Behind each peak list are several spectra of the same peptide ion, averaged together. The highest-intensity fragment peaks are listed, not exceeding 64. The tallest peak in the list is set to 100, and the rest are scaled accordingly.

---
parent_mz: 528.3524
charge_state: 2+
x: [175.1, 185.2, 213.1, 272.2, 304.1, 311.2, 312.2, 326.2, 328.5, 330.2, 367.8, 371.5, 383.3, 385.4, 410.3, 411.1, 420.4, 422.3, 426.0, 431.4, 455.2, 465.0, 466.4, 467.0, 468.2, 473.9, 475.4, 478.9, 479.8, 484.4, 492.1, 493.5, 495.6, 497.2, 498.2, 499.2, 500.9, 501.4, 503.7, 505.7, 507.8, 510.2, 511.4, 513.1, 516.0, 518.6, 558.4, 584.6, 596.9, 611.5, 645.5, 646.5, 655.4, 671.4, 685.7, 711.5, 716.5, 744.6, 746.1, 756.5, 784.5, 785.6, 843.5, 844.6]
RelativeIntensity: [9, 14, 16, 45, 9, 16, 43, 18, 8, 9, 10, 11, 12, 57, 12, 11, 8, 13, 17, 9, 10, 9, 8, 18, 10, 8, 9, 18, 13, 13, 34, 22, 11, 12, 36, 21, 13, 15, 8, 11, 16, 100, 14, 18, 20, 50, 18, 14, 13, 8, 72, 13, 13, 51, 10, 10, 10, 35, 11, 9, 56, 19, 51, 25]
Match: LVVVFLLPR (0.99)
Calculated monoisotopic mass: 1054.6903 Da | Matched intensity: 44% | From protein: 1,3-beta-glucan synthase component bgs3 (bgs3, Q9P377) | Location: 1658-1666 | Organism: Schizosaccharomyces pombe
Assigned peaks: y1 at 175.1, a2 at 185.2, b2 at 213.1, y2 at 272.2, b3 at 312.2, y3 at 385.4, y7²⁺ at 422.3, y4 at 498.2, b5 at 558.4, y5 at 645.5, y5 M+1 at 646.5, b6 at 671.4, y6 at 744.6, b7 at 784.5, b7 M+1 at 785.6, y7 at 843.5, y7 M+1 at 844.6

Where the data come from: Taxon: Schizosaccharomyces pombe. Fragmentation: CID. Fragment masses are of low resolution, good to about 0.5 m/z.